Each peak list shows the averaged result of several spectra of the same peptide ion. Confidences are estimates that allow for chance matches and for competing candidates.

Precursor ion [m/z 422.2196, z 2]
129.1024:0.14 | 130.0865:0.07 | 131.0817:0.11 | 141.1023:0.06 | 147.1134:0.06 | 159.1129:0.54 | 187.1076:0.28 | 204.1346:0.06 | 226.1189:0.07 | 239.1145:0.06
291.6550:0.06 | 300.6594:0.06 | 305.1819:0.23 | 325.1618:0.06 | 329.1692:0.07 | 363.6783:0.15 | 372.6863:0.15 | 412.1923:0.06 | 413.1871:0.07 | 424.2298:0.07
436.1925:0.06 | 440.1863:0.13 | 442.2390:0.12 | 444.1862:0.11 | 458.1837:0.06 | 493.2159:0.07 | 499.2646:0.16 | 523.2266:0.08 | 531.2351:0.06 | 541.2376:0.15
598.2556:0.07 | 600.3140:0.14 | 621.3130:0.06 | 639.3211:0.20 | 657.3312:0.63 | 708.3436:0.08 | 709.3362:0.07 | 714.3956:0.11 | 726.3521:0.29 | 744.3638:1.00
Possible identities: {"VSGTGHTGK": 0.99}
PTMs: none
Elemental formula: C34H58N12O13
Protein: Putative selenoprotein YdfZ (ydfZ, P64463)
Protein's organism: Escherichia coli
Stretches of unproven order: none
Fragment ions:
129.1024:0.14 y1-H2O | 130.0865:0.07 y1-NH3 | 131.0817:0.11 unassigned | 141.1023:0.06 unassigned | 147.1134:0.06 y1 | 159.1129:0.54 a2 | 187.1076:0.28 b2 | 204.1346:0.06 y2 | 226.1189:0.07 b3-H2O | 239.1145:0.06 int(HT)
291.6550:0.06 y6-H2O++ | 300.6594:0.06 y6++ | 305.1819:0.23 y3 | 325.1618:0.06 unassigned | 329.1692:0.07 y7++ | 363.6783:0.15 y8-H2O++ | 372.6863:0.15 y8++ | 412.1923:0.06 unassigned | 413.1871:0.07 unassigned | 424.2298:0.07 y4-H2O
436.1925:0.06 unassigned | 440.1863:0.13 unassigned | 442.2390:0.12 y4 | 444.1862:0.11 unassigned | 458.1837:0.06 unassigned | 493.2159:0.07 unassigned | 499.2646:0.16 y5 | 523.2266:0.08 unassigned | 531.2351:0.06 unassigned | 541.2376:0.15 unassigned
598.2556:0.07 unassigned | 600.3140:0.14 y6 | 621.3130:0.06 unassigned | 639.3211:0.20 y7-H2O | 657.3312:0.63 y7 | 708.3436:0.08 unassigned | 709.3362:0.07 unassigned | 714.3956:0.11 unassigned | 726.3521:0.29 y8-H2O | 744.3638:1.00 y8

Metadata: Source organism: Escherichia coli. These are HCD spectra.